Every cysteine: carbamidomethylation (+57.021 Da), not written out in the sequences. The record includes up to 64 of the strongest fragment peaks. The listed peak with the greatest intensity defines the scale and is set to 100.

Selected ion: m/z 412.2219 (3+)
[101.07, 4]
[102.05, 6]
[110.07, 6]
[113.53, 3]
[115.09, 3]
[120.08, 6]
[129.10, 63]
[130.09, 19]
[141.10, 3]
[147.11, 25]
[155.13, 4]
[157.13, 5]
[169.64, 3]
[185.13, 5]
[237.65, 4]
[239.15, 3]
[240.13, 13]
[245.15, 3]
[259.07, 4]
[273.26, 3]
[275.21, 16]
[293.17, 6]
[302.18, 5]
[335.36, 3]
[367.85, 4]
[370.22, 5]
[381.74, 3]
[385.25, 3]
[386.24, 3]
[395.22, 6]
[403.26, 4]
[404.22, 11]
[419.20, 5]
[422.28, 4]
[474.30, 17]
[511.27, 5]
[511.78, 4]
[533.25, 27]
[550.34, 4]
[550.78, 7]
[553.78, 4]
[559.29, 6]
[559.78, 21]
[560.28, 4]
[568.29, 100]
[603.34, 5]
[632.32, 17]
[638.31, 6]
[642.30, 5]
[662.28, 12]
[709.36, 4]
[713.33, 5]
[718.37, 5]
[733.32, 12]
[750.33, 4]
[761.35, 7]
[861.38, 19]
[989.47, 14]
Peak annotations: 147.11 = y1 | 275.21 = y2 | 403.26 = y3 | 474.30 = y4 | 237.65 = y4(2+) | 603.34 = y5 | 302.18 = y5(2+) | 718.37 = y6 | 511.27 = y8(2+) | 568.29 = y9(2+) | 370.22 = b3 | 632.32 = b5 | 761.35 = b6 | 129.10 = y1-H2O | 130.09 = y1-NH3 | 385.25 = y3-H2O | 386.24 = y3-NH3 | 293.17 = y5-H2O(2+) | 559.29 = y9-H2O(2+) | 559.78 = y9-NH3(2+) | 419.20 = internal RFD | 533.25 = internal NRFD | 101.07 = immonium Q | 102.05 = immonium E | 120.08 = immonium F
Match: VNRFDEAQKK (near certain, 99%)
Modifications: none
Elemental formula: C53H87N17O17
Precursor mass error: -2.2 ppm
Explained intensity: 66%
Protein's organism: Homo sapiens
Order not fixed by the main ion series: none

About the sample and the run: The sample is from Homo sapiens. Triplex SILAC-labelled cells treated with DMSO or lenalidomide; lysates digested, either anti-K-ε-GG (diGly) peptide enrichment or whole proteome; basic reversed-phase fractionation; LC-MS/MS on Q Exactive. Sample conditions: extract: whole proteome; method: triplex SILAC (light/medium/heavy), basic reversed-phase fractionation, Q Exactive; silac mix: light lenalidomide 1 uM, medium lenalidomide 10 uM, heavy DMSO; fraction: 10. Proteins were cut into peptides with trypsin. Fragmentation was done with HCD.